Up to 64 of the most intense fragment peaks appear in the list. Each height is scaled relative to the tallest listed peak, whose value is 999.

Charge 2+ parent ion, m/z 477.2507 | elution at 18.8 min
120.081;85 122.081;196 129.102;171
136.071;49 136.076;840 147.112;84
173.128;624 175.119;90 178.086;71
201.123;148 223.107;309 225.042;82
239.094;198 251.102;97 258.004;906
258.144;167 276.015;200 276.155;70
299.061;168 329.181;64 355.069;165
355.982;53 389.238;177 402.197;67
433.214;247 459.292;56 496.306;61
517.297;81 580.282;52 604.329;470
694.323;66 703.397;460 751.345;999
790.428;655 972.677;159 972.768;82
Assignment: YSVSQIEK (confidence 99%)
Modifications: none
Chemical formula: C42H68N10O15
Calculated monoisotopic mass: 952.4866 Da
Error: +0.3 ppm
Cleavages seen: 7 of 7
Order not shown by the fragments: none
Peak identities: 147.112 [y1] | 276.155 [y2] | 389.238 [y3] | 517.297 [y4] | 604.329 [y5] | 703.397 [y6] | 790.428 [y7] | 251.102 [b2] | 129.102 [y1-H2O] | 258.144 [y2-H2O] | 223.107 [a2] | 329.181 [int. SQI] | 402.197 [int. SVSQ] | 136.076 [imm(Y)]

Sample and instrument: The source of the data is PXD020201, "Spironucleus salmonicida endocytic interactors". Sample source (organism): Spironucleus salmonicida. The sample: extract: native anti-HA co-immunoprecipitation eluate. For digestion, trypsin was used. Instrument | Orbitrap Fusion Lumos.